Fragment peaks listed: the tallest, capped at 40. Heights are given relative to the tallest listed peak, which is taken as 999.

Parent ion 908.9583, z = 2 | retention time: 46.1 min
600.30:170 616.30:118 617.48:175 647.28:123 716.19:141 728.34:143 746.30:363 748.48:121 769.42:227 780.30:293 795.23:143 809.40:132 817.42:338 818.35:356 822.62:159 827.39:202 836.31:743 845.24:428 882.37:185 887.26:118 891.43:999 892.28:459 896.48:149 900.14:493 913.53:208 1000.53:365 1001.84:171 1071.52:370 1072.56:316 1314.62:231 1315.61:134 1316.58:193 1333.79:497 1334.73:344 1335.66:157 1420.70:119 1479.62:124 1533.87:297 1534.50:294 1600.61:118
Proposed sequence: KASSEGSVASGSGLDSLHK (confidence 0.99)
Mods: none | Formula: C74H125N23O30 | Mass error: +3.2 ppm | Matched intensity: 42% | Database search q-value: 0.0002 | From protein: Actin related protein 2/3 complex subunit 1B (ARPC1B, A0A8C0RL57) | Position in protein: 461-479 | Taxon: Canis lupus | Measured neutral mass: 1815.902 Da
Peak annotations: 769.42: y7 | 913.53: y9 | 1000.53: y10 | 1071.52: y11 | 1314.62: y14 | 809.40: y17++ | 845.24: y18++ | 647.28: b7 | 746.30: b8 | 817.42: b9 | 1420.70: b16 | 1533.87: b17 | 896.48: y9-NH3 | 728.34: b8-H2O | 1316.58: b15-NH3 | 900.14: precursor-H2O++ | 1072.56: y11 M+1

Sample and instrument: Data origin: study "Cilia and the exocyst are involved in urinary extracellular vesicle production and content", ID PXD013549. Sample origin: Canis lupus familiaris. The sample: strain: MDCK; material: extracellular vesicles from conditioned medium; medium: MEM with 5% exosome-depleted FBS; extract: ultracentrifugation pellet, tryptic digest. The peptides come from proteins digested with trypsin. Note that the instrument was LTQ Orbitrap Elite. Low-resolution MS/MS; allow 0.5 m/z on fragment masses.